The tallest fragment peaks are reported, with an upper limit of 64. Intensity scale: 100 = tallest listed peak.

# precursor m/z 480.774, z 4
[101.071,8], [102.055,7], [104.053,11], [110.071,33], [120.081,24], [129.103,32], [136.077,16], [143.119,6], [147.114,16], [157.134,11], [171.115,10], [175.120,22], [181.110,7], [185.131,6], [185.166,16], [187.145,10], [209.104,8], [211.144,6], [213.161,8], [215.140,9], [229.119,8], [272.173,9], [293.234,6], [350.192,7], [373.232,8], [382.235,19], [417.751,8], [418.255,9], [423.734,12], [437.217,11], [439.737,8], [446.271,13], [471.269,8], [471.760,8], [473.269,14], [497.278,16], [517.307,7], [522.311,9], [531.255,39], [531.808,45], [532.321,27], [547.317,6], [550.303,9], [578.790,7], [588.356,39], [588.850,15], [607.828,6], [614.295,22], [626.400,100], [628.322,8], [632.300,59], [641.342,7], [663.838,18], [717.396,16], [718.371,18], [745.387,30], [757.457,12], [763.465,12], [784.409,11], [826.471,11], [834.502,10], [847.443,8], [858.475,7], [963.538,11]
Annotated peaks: 175.120: y1 +R | 626.400: y6 | 763.465: y7 +H | 382.235: y7²⁺ | 834.502: y8 +A | 417.751: y8²⁺ | 963.538: y9 +E | 531.808: y10²⁺ +V | 588.356: y11²⁺ +L | 531.255: b5 | 632.300: b6 +T | 745.387: b7 +I | 858.475: b8 +L | 473.269: y9-H2O²⁺ | 614.295: b6-H2O | 717.396: a7 | 143.119: internal VA-CO | 171.115: internal VA | 181.110: internal AH-CO | 185.166: internal LV-CO | 187.145: internal TI-CO | 209.104: internal AH | 211.144: internal PL | 213.161: internal LV | 215.140: internal TI | 229.119: internal VE | 437.217: internal VEAH | 102.055: Imm-E | 110.071: Imm-H | 418.255: y8²⁺ iso1
Possible sequences:
1. RTSADTILVEAHPLVAAR - secure, 99%
Theoretical neutral mass: 1919.0589 Da
Backbone bonds with an ion: 9 of 17
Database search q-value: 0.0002

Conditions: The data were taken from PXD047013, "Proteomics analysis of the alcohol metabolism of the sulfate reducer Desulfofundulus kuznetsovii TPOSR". The sample comes from Desulfofundulus sp. TPOSR. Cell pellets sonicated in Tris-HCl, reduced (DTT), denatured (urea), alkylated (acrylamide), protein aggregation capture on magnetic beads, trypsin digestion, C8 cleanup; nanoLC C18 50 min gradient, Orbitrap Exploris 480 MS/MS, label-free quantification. The sample: strain: TPOSR (DSM 110707); genome: GCF_011393055.1; material: cells; treatment: lactate (20 mM) as electron donor; time: mid-exponential phase. Digest: trypsin. MS/MS on Orbitrap Exploris 480, fragmentation by HCD.